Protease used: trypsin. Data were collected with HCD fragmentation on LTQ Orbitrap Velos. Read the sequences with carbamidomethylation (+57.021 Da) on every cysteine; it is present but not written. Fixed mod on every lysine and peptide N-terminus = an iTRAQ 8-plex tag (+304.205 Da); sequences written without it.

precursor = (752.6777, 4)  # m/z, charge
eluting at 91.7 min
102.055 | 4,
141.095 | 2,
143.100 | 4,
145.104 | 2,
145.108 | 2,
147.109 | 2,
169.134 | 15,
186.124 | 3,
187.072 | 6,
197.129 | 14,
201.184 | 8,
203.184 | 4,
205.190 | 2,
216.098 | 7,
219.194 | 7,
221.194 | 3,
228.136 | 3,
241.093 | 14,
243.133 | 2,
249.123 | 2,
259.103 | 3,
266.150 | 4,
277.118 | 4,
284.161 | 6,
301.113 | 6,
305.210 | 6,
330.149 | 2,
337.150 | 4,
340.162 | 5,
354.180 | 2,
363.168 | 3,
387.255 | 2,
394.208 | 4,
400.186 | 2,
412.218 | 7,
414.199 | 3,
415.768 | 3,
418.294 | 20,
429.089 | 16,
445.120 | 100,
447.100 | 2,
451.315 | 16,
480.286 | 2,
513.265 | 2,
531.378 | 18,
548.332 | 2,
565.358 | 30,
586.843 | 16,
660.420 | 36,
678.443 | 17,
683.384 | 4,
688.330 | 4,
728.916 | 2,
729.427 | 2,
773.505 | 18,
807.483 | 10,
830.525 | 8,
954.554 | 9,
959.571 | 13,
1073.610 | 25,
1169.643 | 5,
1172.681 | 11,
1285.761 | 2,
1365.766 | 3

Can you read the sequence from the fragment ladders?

In neutral form, the 4+ precursor at m/z 752.6777 has a mass of 3006.682 Da.

y series (read from the C-terminus; start 19.018, water plus a proton):
y1 451.315: +432.297 = K(+304.21)
y2 565.358: +114.043 = N
y3 678.443: +113.085 = L/I
y4 807.483: +129.040 = E
y5 954.554: +147.071 = F
y7 1169.643: +215.089 = a gap that fits N + T, or Q + S (order open)
y9 1365.766: +196.123 = a gap that fits P + V (order open)
Step from the last y ion to MH+: 1641.92 = a gap, not read here

The b ladder begins at 1.007 (a proton) and is read from the N-terminus:
b1 418.294: +417.287 = L/I with the terminal +304.21
b2 531.378: +113.084 = L/I
b3 660.420: +129.042 = E
b4 773.505: +113.085 = L/I
b5 830.525: +57.020 = G
b6 959.571: +129.046 = E
b7 1073.610: +114.039 = N
b8 1172.681: +99.071 = V
b9 1285.761: +113.080 = L/I

The complement of y 1365.766 lies 357.17 from b 1285.761: a gap, not read here

Combined: LLELGENVL[357.17 Da][196.123 Da][215.089 Da]FELNK. These steps give only the mass of each gap. Leu and Ile weigh the same, so both are written L.

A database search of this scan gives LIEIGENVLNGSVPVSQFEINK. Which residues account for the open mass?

357.17: NGSV, 357.165 by calculation
196.123: PV, 196.121 by calculation
215.089: SQ, 215.091 by calculation
Peptide mass: 3006.685 Da (calculated).

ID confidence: 0.99
Peak identities: 102.055 (immonium E), 169.134 (int VP-CO), 187.072 (int GE), 197.129 (int VP), 216.098 (int SQ), 228.136 (int LN), 241.093 (int NGS-H2O), 243.133 (int IE), 249.123 (int FE-CO), 259.103 (int NGS), 266.150 (int SVP-H2O), 277.118 (int FE), 284.161 (int SVP), 301.113 (int GEN), 305.210 (cleaved tag), 363.168 (int SQF), 400.186 (int GENV), 412.218 (int PVSQ), 414.199 (int IGEN), 418.294 (b1), 451.315 (y1), 531.378 (b2), 548.332 (y2-NH3), 565.358 (y2), 660.420 (b3), 678.443 (y3), 683.384 (y9^2+), 688.330 (int PVSQFE), 773.505 (b4), 807.483 (y4), 830.525 (b5), 954.554 (y5), 959.571 (b6), 1073.610 (b7), 1169.643 (y7), 1172.681 (b8), 1285.761 (b9), 1365.766 (y9)